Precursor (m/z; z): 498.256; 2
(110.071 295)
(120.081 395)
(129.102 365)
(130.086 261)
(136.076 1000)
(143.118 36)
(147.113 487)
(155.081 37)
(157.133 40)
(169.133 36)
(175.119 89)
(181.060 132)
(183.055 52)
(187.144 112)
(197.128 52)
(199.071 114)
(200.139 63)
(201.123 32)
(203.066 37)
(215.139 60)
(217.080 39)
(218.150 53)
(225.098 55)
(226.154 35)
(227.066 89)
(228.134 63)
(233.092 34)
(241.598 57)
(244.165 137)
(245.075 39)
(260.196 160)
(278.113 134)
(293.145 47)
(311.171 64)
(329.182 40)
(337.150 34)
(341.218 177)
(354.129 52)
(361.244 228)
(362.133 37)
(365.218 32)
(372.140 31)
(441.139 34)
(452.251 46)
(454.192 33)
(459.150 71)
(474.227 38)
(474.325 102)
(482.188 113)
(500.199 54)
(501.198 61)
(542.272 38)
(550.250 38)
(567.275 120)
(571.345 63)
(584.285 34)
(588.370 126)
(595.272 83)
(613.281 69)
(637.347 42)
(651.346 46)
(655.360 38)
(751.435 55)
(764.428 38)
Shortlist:
1) EDYNITIK: 99%
Mods: none
Intensity explained: 47%
Backbone bonds with an ion: 6 of 7
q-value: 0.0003
Neutral mass: 994.497 Da
Residues whose order the peaks leave open: E1-D2
Matched peaks: 147.113 is y1 | 260.196 is y2 | 361.244 is y3 | 474.325 is y4 | 588.370 is y5 | 751.435 is y6 | 245.075 is b2 | 129.102 is y1-H2O | 130.086 is y1-NH3 | 571.345 is y5-NH3 | 227.066 is b2-H2O | 217.080 is a2 | 311.171 is int NIT-H2O | 329.182 is int NIT | 136.076 is imm(Y)

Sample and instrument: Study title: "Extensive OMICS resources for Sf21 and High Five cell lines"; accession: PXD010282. Species in the dataset: Spodoptera frugiperda and Trichoplusia ni. The digesting enzyme was trypsin. The software merged each recognised isotope cluster into one peak at charge 1.